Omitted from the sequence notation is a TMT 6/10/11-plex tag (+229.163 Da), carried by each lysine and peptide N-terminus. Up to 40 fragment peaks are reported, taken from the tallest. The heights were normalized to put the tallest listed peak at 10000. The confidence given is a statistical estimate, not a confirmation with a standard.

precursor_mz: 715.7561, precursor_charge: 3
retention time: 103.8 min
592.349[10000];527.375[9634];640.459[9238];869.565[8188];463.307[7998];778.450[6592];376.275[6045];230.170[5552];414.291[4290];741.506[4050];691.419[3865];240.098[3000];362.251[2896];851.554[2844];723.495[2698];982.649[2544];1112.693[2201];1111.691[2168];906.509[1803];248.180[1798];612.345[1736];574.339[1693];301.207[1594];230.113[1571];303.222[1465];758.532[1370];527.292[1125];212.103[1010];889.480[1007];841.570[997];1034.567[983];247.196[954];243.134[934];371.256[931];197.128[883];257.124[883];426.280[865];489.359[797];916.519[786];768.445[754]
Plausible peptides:
* ALLLTQIEQQSVESK (confident)
Elemental formula: C89[13C]8H167N21[15N]2O30 | Monoisotopic mass: 2144.2458 Da | Mass error: +0.3 ppm | Matched intensity: 84% | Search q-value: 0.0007 | From protein: Huntingtin interacting protein 1 (Hip1, Q8MQJ8) | Protein's organism: Drosophila melanogaster | Measured neutral mass: 2144.246 Da | Residues the ladder does not order: none
Assigned peaks:
- 212.103: TQ-H2O internal
- 230.113: TQ internal
- 230.170: whole tag
- 243.134: IE internal
- 257.124: QQ internal
- 301.207: b1
- 376.275: y1
- 414.291: b2
- 463.307: y2
- 527.375: b3
- 574.339: y3-H2O
- 592.349: y3
- 640.459: b4
- 691.419: y4
- 723.495: b5-H2O
- 741.506: b5
- 778.450: y5
- 841.570: a6
- 851.554: b6-H2O
- 869.565: b6
- 889.480: y6-NH3
- 906.509: y6
- 982.649: b7
- 1034.567: y7
- 1111.691: b8
- 1112.693: b8 iso1

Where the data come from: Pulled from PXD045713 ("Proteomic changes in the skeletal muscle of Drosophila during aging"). The sample under study is from Drosophila melanogaster. The protease here was trypsin. The fragmentation method was HCD, and the measurements were made on Orbitrap Fusion.